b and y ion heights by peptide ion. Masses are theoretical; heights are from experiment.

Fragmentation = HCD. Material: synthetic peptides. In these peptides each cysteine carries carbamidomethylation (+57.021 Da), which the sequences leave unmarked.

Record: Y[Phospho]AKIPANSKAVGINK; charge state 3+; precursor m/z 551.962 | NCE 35
(131.081,10) [y2++]
(147.113,42) [y1]
(216.134,15) [y4++]
(261.156,47) [y2]
(315.074,6) [b2]
(327.157,3) [b5++]
(365.235,5) [y7++]
(374.240,3) [y3]
(408.751,6) [y8++]
(431.261,33) [y4]
(443.169,72) [b3]
(465.772,2) [y9++]
(501.291,3) [y10++]
(530.330,20) [y5]
(549.817,39) [y11++]
(556.253,100) [b4]
(562.779,15) [b10++]
(601.367,64) [y6]
(606.359,9) [y12++]
(612.313,2) [b11++]
(640.824,3) [b12++]
(653.306,6) [b5]
(670.406,3) [y13++]
(724.343,32) [b6]
(729.462,12) [y7]
(816.494,16) [y8]
(838.386,8) [b7]
(925.418,11) [b8]
(930.537,9) [y9]
(1001.574,5) [y10]
(1098.627,3) [y11]

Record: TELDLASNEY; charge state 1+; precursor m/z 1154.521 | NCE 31
(231.098,73) [b2]
(344.182,23) [b3]
(459.209,100) [b4]
(572.293,31) [b5]
(643.330,19) [b6]

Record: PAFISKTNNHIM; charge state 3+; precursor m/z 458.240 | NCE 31
(150.058,51) [y1]
(169.097,100) [b2]
(263.142,25) [y2]
(316.166,58) [b3]
(400.201,13) [y3]
(472.735,27) [y8++]
(516.282,6) [b5]
(529.277,21) [y9++]
(555.788,38) [b10++]
(602.811,31) [y10++]
(628.287,11) [y5]
(638.329,32) [y11++]
(729.335,23) [y6]
(857.430,10) [y7]
(944.462,31) [y8]
(973.510,4) [b9]
(1057.546,6) [y9]

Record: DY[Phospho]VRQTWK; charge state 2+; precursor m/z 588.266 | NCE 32
(147.113,100) [y1]
(333.192,55) [y2]
(359.064,68) [b2]
(371.650,10) [b5++]
(409.238,19) [y6++]
(422.173,13) [b6++]
(434.240,14) [y3]
(458.132,12) [b3]
(515.213,3) [b7++]
(530.752,56) [y7++]
(562.298,9) [y4]
(614.233,30) [b4]
(718.399,37) [y5]
(742.292,44) [b5]
(817.468,33) [y6]
(843.340,77) [b6]
(1029.419,37) [b7]

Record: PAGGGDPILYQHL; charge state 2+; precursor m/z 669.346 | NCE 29
(169.097,69) [b2]
(226.119,22) [b3]
(269.161,73) [y2]
(283.140,11) [b4]
(340.162,7) [b5]
(397.219,17) [y3]
(442.255,7) [y7++]
(455.188,100) [b6]
(552.241,2) [b7]
(560.283,33) [y4]
(585.301,2) [y11++]
(603.799,13) [b12++]
(620.820,2) [y12++]
(665.325,16) [b8]
(673.367,24) [y5]
(778.409,14) [b9]
(786.451,3) [y6]
(883.504,64) [y7]
(941.473,6) [b10]
(998.531,3) [y8]
(1055.552,4) [y9]
(1069.531,10) [b11]
(1112.573,6) [y10]
(1169.595,34) [y11]
(1240.632,20) [y12]

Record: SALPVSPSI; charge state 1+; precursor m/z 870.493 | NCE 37
(132.102,3) [y1]
(159.076,13) [b2]
(219.134,37) [y2]
(272.160,19) [b3]
(316.187,100) [y3]
(369.213,13) [b4]
(403.219,45) [y4]
(599.340,11) [y6]
(712.424,1) [y7]

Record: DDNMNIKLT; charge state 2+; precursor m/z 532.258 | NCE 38
(120.066,90) [y1]
(231.061,91) [b2]
(233.150,38) [y2]
(345.104,89) [b3]
(361.245,100) [y3]
(474.329,19) [y4]
(476.145,22) [b4]
(588.372,19) [y5]
(590.188,17) [b5]
(703.272,17) [b6]
(719.412,7) [y6]
(833.455,4) [y7]
(944.451,4) [b8]

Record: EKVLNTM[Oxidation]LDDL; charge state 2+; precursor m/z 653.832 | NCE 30
(132.102,55) [y1]
(247.129,100) [y2]
(258.145,26) [b2]
(343.198,4) [b6++]
(357.213,46) [b3]
(362.156,15) [y3]
(416.715,5) [b7++]
(470.297,41) [b4]
(475.240,12) [y4]
(584.340,13) [b5]
(588.284,4) [b10++]
(589.310,6) [y10++]
(622.275,9) [y5]
(685.388,13) [b6]
(723.323,9) [y6]
(832.423,24) [b7]
(945.507,16) [b8]
(1060.534,33) [b9]
(1175.561,43) [b10]

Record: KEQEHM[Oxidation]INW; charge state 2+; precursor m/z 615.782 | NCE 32
(205.097,27) [y1]
(258.145,5) [b2]
(319.140,54) [y2]
(326.656,38) [b5++]
(386.203,7) [b3]
(400.174,100) [b6++]
(456.716,29) [b7++]
(513.737,51) [b8++]
(515.246,12) [b4]
(579.260,4) [y4]
(652.305,63) [b5]
(716.318,5) [y5]
(799.340,36) [b6]
(912.424,33) [b7]
(973.420,3) [y7]
(1026.467,14) [b8]
(1102.462,5) [y8]

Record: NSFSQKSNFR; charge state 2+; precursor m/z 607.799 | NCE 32
(175.119,12) [y1]
(202.082,40) [b2]
(322.187,7) [y2]
(326.182,3) [y5++]
(349.151,28) [b3]
(390.212,4) [y6++]
(433.728,27) [y7++]
(436.183,5) [b4]
(507.262,48) [y8++]
(523.262,68) [y4]
(550.778,49) [y9++]
(564.241,2) [b5]
(651.357,55) [y5]
(692.336,1) [b6]
(779.416,39) [y6]
(866.448,100) [y7]
(1013.516,35) [y8]
(1040.480,1) [b9]
(1100.548,4) [y9]

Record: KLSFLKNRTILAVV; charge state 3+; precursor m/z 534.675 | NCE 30
(118.086,23) [y1]
(217.155,9) [y2]
(242.186,2) [b2]
(476.287,2) [b4]
(544.832,2) [b9++]
(589.371,1) [b5]
(601.374,6) [b10++]
(637.403,5) [y11++]
(657.916,15) [b11++]
(693.435,100) [b12++]
(742.969,39) [b13++]

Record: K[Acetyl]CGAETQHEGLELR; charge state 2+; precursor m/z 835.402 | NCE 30
(175.119,23) [y1]
(288.203,56) [y2]
(331.143,40) [b2]
(388.165,34) [b3]
(417.246,21) [y3]
(427.230,3) [y7++]
(459.202,26) [b4]
(530.330,11) [y4]
(541.783,2) [y9++]
(587.351,64) [y5]
(588.245,18) [b5]
(606.304,2) [y10++]
(641.823,9) [y11++]
(670.334,46) [y12++]
(689.292,8) [b6]
(716.394,49) [y6]
(750.349,70) [y13++]
(817.351,12) [b7]
(853.453,83) [y7]
(954.410,22) [b8]
(981.511,37) [y8]
(1082.559,68) [y9]
(1140.474,3) [b10]
(1211.601,52) [y10]
(1253.558,11) [b11]
(1282.639,20) [y11]
(1339.660,100) [y12]
(1382.600,20) [b12]
(1495.685,8) [b13]
(1499.691,21) [y13]

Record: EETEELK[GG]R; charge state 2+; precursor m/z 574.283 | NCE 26
(175.119,41) [y1]
(259.092,59) [b2]
(360.140,15) [b3]
(417.257,59) [y2]
(445.241,36) [y6++]
(530.341,71) [y3]
(659.383,96) [y4]
(788.426,61) [y5]
(889.474,100) [y6]

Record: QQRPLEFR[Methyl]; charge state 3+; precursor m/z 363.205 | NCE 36
(168.605,1) [y2++]
(189.135,100) [y1]
(336.203,96) [y2]
(338.195,9) [y5++]
(416.245,16) [y6++]
(465.246,87) [y3]
(480.275,13) [y7++]
(578.330,63) [y4]
(675.382,45) [y5]